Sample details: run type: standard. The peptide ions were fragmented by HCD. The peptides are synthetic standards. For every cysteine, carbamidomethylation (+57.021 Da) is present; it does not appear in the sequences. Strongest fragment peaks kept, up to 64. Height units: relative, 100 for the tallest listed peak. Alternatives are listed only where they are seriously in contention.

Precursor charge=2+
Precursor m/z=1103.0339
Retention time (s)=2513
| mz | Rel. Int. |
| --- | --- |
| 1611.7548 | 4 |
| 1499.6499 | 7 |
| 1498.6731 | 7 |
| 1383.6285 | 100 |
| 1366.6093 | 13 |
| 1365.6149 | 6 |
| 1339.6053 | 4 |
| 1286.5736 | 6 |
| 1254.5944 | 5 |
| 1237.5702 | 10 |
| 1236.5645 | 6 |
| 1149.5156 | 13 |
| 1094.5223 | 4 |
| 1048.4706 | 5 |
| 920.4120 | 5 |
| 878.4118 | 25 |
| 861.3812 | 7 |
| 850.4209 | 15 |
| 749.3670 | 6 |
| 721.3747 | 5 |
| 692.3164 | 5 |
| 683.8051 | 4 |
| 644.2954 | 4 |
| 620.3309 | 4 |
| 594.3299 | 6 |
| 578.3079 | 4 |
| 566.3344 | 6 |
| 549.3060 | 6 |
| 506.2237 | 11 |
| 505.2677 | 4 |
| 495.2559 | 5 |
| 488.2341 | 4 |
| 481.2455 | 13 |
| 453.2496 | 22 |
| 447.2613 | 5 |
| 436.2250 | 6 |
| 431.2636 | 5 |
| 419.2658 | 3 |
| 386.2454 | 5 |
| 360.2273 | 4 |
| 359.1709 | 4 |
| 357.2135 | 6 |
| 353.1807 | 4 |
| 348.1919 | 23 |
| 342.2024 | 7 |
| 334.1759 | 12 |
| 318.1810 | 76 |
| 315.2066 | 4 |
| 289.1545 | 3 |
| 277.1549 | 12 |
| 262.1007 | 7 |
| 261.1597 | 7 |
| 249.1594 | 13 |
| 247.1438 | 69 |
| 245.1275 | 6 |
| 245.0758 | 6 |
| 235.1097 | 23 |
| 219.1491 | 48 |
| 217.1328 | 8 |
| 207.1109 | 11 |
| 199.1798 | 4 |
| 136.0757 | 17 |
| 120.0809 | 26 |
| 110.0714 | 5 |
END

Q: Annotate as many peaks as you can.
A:
110.0714  imm H
120.0809  imm F
136.0757  imm Y
207.1109  int AY-CO
217.1328  int PF-CO
219.1491  a2
235.1097  int AY
245.0758  y2-NH3
245.1275  int PF
247.1438  b2
249.1594  int YL-CO
262.1007  y2
277.1549  int YL
318.1810  b3
334.1759  int VAY
342.2024  int LID
348.1919  int AYL
359.1709  int PFN
447.2613  int VAYL
453.2496  a4
481.2455  b4
505.2677  int YLID
506.2237  y4
566.3344  a5
594.3299  b5
683.8051  y11-NH3 2+
692.3164  y11 2+
721.3747  b12 2+
749.3670  int PHTQRE
850.4209  b14 2+
920.4120  y7
1048.4706  y8
1094.5223  precursor-NH3 2+
1149.5156  y9
1286.5736  y10
1365.6149  y11-H2O
1366.6093  y11-NH3
1383.6285  y11
1498.6731  y12
1611.7548  y13

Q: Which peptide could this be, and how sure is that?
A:
1) FVAYLIDPHTQREEPFNE: confident

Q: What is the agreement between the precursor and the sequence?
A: Theory gives m/z 1103.0342; the error is then -0.3 ppm.

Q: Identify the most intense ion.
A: m/z 1383.6285 represents y11, namely the last 11 residues (PHTQREEPFNE), charge 1+.